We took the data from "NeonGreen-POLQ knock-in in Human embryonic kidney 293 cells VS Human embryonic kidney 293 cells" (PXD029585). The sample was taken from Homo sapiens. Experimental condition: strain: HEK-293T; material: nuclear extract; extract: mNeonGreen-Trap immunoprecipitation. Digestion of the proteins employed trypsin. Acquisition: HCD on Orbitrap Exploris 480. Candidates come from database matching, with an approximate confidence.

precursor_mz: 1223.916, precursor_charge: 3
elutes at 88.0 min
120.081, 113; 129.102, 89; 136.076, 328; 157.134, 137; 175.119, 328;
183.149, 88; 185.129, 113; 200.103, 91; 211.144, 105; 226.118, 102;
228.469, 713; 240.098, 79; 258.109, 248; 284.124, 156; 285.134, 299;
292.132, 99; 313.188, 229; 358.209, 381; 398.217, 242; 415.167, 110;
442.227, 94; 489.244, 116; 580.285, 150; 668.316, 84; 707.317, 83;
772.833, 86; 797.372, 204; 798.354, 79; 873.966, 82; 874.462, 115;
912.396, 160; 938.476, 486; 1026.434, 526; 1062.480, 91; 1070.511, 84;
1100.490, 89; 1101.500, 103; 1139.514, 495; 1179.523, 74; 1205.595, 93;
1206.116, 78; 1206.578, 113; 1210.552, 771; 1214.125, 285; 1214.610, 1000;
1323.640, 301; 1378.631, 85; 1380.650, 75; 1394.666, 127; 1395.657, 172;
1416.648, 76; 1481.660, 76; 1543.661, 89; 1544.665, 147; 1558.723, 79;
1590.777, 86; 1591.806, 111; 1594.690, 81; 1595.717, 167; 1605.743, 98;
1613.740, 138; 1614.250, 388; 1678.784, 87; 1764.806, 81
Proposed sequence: LAQEPCYHEIITLEQYQLCALAINDECYQVR
Estimated probability: 0.90
Other contenders: none
Modifications: none
Monoisotopic mass: 3668.7313 Da
Intensity explained: 34%
Cleavages seen: 12 of 30
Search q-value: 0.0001
Species: Homo sapiens
Precursor neutral mass: 3668.726 Da
Order not fixed by the main ion series: L1-A2, P5-C19, C27-V30
Fragment annotation:
136.076,imm. Y
157.134,a2
175.119,y1
185.129,b2
313.188,b3
442.227,b4
668.316,y5
797.372,y6
912.396,y7
1026.434,y8
1139.514,y9
1210.552,y10
1323.640,y11
1380.650,b12-H2O
1394.666,y12
1605.743,y27-H2O++